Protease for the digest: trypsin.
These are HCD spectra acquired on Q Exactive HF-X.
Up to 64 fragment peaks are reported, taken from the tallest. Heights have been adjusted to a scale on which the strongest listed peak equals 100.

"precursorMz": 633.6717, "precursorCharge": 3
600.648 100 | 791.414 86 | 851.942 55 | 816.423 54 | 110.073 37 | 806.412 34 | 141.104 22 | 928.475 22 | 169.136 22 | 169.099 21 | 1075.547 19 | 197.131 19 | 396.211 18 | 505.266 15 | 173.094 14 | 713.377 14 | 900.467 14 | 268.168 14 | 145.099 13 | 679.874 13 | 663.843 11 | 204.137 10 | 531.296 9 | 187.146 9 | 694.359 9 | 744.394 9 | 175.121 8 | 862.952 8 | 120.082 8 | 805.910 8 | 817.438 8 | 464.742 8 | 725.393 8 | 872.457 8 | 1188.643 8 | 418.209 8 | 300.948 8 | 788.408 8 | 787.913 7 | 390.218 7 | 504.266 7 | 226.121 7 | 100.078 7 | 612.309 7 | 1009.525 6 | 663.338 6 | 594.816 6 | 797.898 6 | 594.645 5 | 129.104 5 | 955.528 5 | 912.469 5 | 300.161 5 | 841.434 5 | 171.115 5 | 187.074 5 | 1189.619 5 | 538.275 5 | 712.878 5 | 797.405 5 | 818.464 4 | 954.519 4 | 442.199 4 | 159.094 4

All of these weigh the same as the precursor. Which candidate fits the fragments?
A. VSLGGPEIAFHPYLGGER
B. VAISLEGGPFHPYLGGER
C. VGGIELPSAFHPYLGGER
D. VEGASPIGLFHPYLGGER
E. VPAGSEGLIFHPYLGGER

E. The counts of b and y ions that match are 12 for A, 13 for B, 12 for C, 14 for D and 20 for E.

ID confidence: 99%
Assigned peaks:
m/z 110.07: Imm-H
m/z 120.08: Imm-F
m/z 141.10: internal PA-CO
m/z 169.10: internal PA
m/z 169.14: a2
m/z 171.12: internal GL
m/z 175.12: y1
m/z 187.07: internal EG
m/z 197.13: b2
m/z 226.12: internal PAG
m/z 268.17: b3
m/z 300.16: internal EGL
m/z 396.21: y7++
m/z 418.21: y4
m/z 442.20: internal PAGSE
m/z 464.74: y8++
m/z 531.30: y5
m/z 538.28: y9++
m/z 594.82: y10++
m/z 600.65: y17+++
m/z 679.87: y12++
m/z 694.36: y6
m/z 744.39: y13++
m/z 787.91: y14++
m/z 788.41: y14++ 13C
m/z 791.41: y7
m/z 816.42: y15++
m/z 851.94: y16++
m/z 862.95: b17++
m/z 900.47: y17++
m/z 928.48: y8
m/z 1075.55: y9